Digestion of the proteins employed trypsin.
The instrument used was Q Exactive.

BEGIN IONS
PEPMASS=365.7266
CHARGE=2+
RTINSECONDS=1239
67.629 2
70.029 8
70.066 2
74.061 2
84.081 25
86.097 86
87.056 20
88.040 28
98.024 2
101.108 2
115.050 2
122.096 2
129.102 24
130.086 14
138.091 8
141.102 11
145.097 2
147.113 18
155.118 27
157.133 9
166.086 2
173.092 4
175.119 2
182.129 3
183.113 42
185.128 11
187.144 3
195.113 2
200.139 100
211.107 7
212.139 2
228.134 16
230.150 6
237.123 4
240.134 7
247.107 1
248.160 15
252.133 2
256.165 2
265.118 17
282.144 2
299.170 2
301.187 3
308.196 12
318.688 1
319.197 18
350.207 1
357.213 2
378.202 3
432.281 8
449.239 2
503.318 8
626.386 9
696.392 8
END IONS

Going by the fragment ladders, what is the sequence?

For the precursor at m/z 365.7266 in charge state 2+, the neutral mass is 729.439 Da.

Here is the y series, read from the C-terminus and starting from water plus a proton (19.018):
y1 147.113: +128.095 = K
y2 248.160: +101.047 = T
y3 319.197: +71.037 = A
y4 432.281: +113.084 = L/I
y5 503.318: +71.037 = A
The gap from the last y ion to the whole peptide (MH+) is 227.13, which corresponds to maybe A + R, or L/I + N, or Q + V; order not shown

b series, reading in from the N-terminus, initial value a proton (1.007):
b2 228.134: +227.127 = maybe A + R, or L/I + N, or Q + V; order not shown
b3 299.170: +71.036 = A

So far the sequence reads (227.127 Da)ALATK, with masses in place of the unread parts. Mass does not tell L from I, so L stands for either.

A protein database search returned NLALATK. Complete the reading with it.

Gap 227.127 -> NL (227.127)
Peptide mass: 729.438 Da (calculated).

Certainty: 99%
Fragment annotation: 74.061 = imm. T | 84.081 = imm. K-NH3 | 86.097 = imm. L/I | 87.056 = a1+ | 101.108 = imm. K | 129.102 = y1-H2O+ | 130.086 = y1-NH3+ | 145.097 = int(AT-CO) | 147.113 = y1+ | 157.133 = int(LA-CO) | 173.092 = int(AT) | 185.128 = int(LA) | 200.139 = a2+ | 211.107 = b2-NH3+ | 228.134 = b2+ | 230.150 = y2-H2O+ | 248.160 = y2+ | 256.165 = int(ALA) | 282.144 = b3-NH3+ | 299.170 = b3+ | 301.187 = y3-H2O+ | 319.197 = y3+ | 357.213 = precursor-NH3++ | 432.281 = y4+ | 503.318 = y5+